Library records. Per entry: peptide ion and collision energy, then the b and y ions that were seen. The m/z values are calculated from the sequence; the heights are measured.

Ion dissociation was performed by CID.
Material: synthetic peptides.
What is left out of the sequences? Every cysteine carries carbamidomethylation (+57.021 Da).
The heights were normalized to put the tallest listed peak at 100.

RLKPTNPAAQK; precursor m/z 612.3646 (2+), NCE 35
270.192   12 <b2>; 275.171   22 <y2>; 346.208   26 <y3>; 355.719   1 <b6(2+)>;
398.287   44 <b3>; 413.725   4 <y8(2+)>; 417.246   3 <y4>; 439.764   22 <b8(2+)>;
475.283   47 <b9(2+)>; 477.772   7 <y9(2+)>; 495.340   14 <b4>; 514.298   68 <y5>;
534.314   10 <y10(2+)>; 539.312   100 <b10(2+)>; 596.388   5 <b5>; 628.341   2 <y6>;
710.431   97 <b6>; 729.389   2 <y7>; 807.484   6 <b7>; 826.442   36 <y8>;
878.521   55 <b8>; 949.558   84 <b9>; 954.537   11 <y9>; 1067.621   11 <y10>;
1077.616   32 <b10>

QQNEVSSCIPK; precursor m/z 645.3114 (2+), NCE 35
244.166   42 <y2>; 257.124   2 <b2>; 357.250   6 <y3>; 371.167   3 <b3>;
500.210   4 <b4>; 517.280   11 <y4>; 581.282   5 <y10(2+)>; 599.278   7 <b5>;
604.312   27 <y5>; 686.310   2 <b6>; 691.344   100 <y6>; 773.342   2 <b7>;
790.413   45 <y7>; 919.455   7 <y8>; 933.373   3 <b8>; 1033.498   12 <y9>;
1046.457   13 <b9>; 1143.510   2 <b10>; 1161.557   1 <y10>

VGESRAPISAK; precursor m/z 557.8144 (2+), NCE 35
218.150   15 <y2>; 258.163   5 <y5(2+)>; 286.140   7 <b3>; 300.659   2 <b6(2+)>;
305.182   57 <y3>; 349.185   4 <b7(2+)>; 371.732   5 <y7(2+)>; 373.172   9 <b4>;
405.727   2 <b8(2+)>; 415.248   100 <y8(2+)>; 418.266   3 <y4>; 449.243   5 <b9(2+)>;
479.769   20 <y9(2+)>; 484.762   18 <b10(2+)>; 508.280   40 <y10(2+)>; 515.319   26 <y5>;
529.273   24 <b5>; 586.356   12 <y6>; 600.310   22 <b6>; 697.363   3 <b7>;
742.457   7 <y7>; 810.447   85 <b8>; 829.489   19 <y8>; 897.479   42 <b9>;
958.532   14 <y9>; 968.516   87 <b10>; 1015.553   5 <y10>

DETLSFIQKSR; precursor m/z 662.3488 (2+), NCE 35
245.077   12 <b2>; 262.151   47 <y2>; 346.124   18 <b3>; 390.246   18 <y3>;
433.248   12 <y7(2+)>; 489.790   24 <y8(2+)>; 518.305   35 <y4>; 531.777   18 <b9(2+)>;
540.314   76 <y9(2+)>; 546.241   12 <b5>; 604.835   82 <y10(2+)>; 631.389   47 <y5>;
693.309   6 <b6>; 778.457   53 <y6>; 806.393   12 <b7>; 865.489   100 <y7>;
978.573   24 <y8>; 1062.547   53 <b9>; 1079.621   12 <y9>; 1149.579   29 <b10>

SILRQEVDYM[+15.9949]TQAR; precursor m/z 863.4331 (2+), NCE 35
374.215   2 <y3>; 470.309   5 <b4>; 475.262   2 <y4>; 727.410   11 <b6>;
785.361   54 <y6>; 819.917   3 <y13(2+)>; 826.478   6 <b7>; 900.388   5 <y7>;
941.505   100 <b8>; 999.456   8 <y8>; 1104.568   4 <b9>; 1128.499   2 <y9>;
1251.604   2 <b10>; 1256.558   3 <y10>; 1551.747   2 <b13>

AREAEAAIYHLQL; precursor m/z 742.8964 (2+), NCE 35
260.160   3 <y2>; 357.188   1 <b3>; 373.245   3 <y3>; 406.717   2 <b8(2+)>;
428.225   2 <b4>; 464.766   1 <y8(2+)>; 488.248   3 <b9(2+)>; 510.303   13 <y4>;
557.268   100 <b5>; 613.320   79 <b11(2+)>; 628.305   6 <b6>; 629.327   5 <y11(2+)>;
673.367   21 <y5>; 677.349   83 <b12(2+)>; 699.342   12 <b7>; 707.378   4 <y12(2+)>;
786.451   4 <y6>; 812.426   41 <b8>; 857.488   4 <y7>; 928.525   6 <y8>;
975.489   56 <b9>; 1057.568   1 <y9>; 1112.548   23 <b10>; 1128.605   2 <y10>;
1225.632   18 <b11>; 1257.647   2 <y11>

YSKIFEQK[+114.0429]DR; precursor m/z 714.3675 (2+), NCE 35
290.146   2 <y2>; 379.198   12 <b3>; 492.282   38 <b4>; 525.272   1 <y7(2+)>;
532.284   12 <y3>; 589.320   43 <y8(2+)>; 632.836   17 <y9(2+)>; 639.350   12 <b5>;
660.342   34 <y4>; 768.393   11 <b6>; 789.385   28 <y5>; 896.451   3 <b7>;
936.453   100 <y6>; 1049.537   38 <y7>; 1138.589   3 <b8>; 1177.632   2 <y8>;
1253.616   8 <b9>

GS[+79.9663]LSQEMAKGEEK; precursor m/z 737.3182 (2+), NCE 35
276.155   44 <y2>; 396.700   1 <y7(2+)>; 405.198   10 <y3>; 462.219   41 <y4>;
525.250   6 <y9(2+)>; 535.223   5 <b10(2+)>; 553.202   2 <b5>; 568.766   65 <y10(2+)>;
590.314   34 <y5>; 599.744   1 <b11(2+)>; 625.308   100 <y11(2+)>; 661.352   23 <y6>;
664.265   11 <b12(2+)>; 708.807   21 <y12(2+)>; 792.392   23 <y7>; 884.322   3 <b8>;
921.435   12 <y8>; 1012.417   10 <b9>; 1049.493   10 <y9>; 1069.438   6 <b10>;
1136.525   6 <y10>; 1198.481   29 <b11>; 1327.524   8 <b12>

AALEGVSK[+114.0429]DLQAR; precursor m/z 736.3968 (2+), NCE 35
246.156   7 <y2>; 256.166   6 <b3>; 374.215   13 <y3>; 385.208   8 <b4>;
442.230   7 <b5>; 466.251   22 <y7(2+)>; 487.299   26 <y4>; 493.251   4 <b9(2+)>;
515.786   6 <y8(2+)>; 541.298   16 <b6>; 544.296   9 <y9(2+)>; 549.793   2 <b10(2+)>;
602.326   100 <y5>; 608.818   25 <y10(2+)>; 613.822   10 <b11(2+)>; 628.330   18 <b7>;
649.341   11 <b12(2+)>; 665.360   41 <y11(2+)>; 844.464   58 <y6>; 870.468   19 <b8>;
931.496   90 <y7>; 985.495   29 <b9>; 1030.564   17 <y8>; 1087.585   45 <y9>;
1098.579   20 <b10>; 1216.628   8 <y10>; 1226.638   14 <b11>; 1297.675   11 <b12>

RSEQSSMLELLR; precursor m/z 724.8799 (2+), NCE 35
244.140   8 <b2>; 288.203   3 <y2>; 338.156   3 <b6(2+)>; 373.183   21 <b3>;
401.287   42 <y3>; 403.677   3 <b7(2+)>; 431.247   3 <y7(2+)>; 460.219   3 <b8(2+)>;
501.242   14 <b4>; 524.740   8 <b9(2+)>; 530.330   9 <y4>; 538.792   3 <y9(2+)>;
581.282   8 <b10(2+)>; 588.274   8 <b5>; 603.313   8 <y10(2+)>; 637.824   11 <b11(2+)>;
643.414   15 <y5>; 646.829   5 <y11(2+)>; 675.306   15 <b6>; 774.454   11 <y6>;
806.346   23 <b7>; 861.486   9 <y7>; 919.430   23 <b8>; 948.518   20 <y8>;
1048.473   100 <b9>; 1076.577   50 <y9>; 1161.557   38 <b10>; 1205.620   15 <y10>;
1274.641   68 <b11>; 1292.651   30 <y11>